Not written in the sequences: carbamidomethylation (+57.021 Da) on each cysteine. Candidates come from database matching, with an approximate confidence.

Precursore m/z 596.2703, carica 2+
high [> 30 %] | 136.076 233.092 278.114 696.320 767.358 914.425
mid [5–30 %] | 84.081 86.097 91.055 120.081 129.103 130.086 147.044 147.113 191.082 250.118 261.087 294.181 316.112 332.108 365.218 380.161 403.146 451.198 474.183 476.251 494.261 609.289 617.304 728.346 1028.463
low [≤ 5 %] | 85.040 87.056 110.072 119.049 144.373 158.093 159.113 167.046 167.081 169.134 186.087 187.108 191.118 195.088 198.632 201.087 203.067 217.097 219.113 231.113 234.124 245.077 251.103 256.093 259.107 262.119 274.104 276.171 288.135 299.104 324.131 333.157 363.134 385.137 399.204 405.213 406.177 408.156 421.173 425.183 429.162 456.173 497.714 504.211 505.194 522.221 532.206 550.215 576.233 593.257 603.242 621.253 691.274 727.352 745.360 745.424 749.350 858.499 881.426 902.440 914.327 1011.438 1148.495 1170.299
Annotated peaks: {"immonium K-17": 84.081, "immonium N": 87.056, "immonium F": 120.081, "y1-18": 129.103, "y1-17": 130.086, "immonium Y": 136.076, "y1": 147.113, "int FA-28": 191.118, "int EA": 201.087, "int SD": 203.067, "int FA": 219.113, "int NF-28": 234.124, "int DE": 245.077, "a2": 250.118, "int ASD-18": 256.093, "b2-17": 261.087, "int NF": 262.119, "int ASD": 274.104, "y2-18": 276.171, "b2": 278.114, "y2": 294.181, "int DEA": 316.112, "int SDE": 332.108, "int NFA": 333.157, "y3": 365.218, "int ASDE": 403.146, "b3-17": 408.156, "int FASD": 421.173, "b3": 425.183, "y4-18": 476.251, "y4": 494.261, "y5": 609.289, "y6": 696.320, "y7-18": 749.350, "y7": 767.358, "y8": 914.425, "y9-17": 1011.438, "y9": 1028.463}
Best match: YNFASDEAFK (high)
Error: +1.4 ppm | Matched intensity: 72% | Bond coverage: 9 of 9 | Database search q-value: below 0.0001 | Precursor neutral mass: 1190.526 Da | Order not shown by the fragments: none

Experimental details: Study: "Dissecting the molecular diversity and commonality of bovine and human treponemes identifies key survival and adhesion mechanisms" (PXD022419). Cleaved with trypsin. Instrument of acquisition: Q Exactive.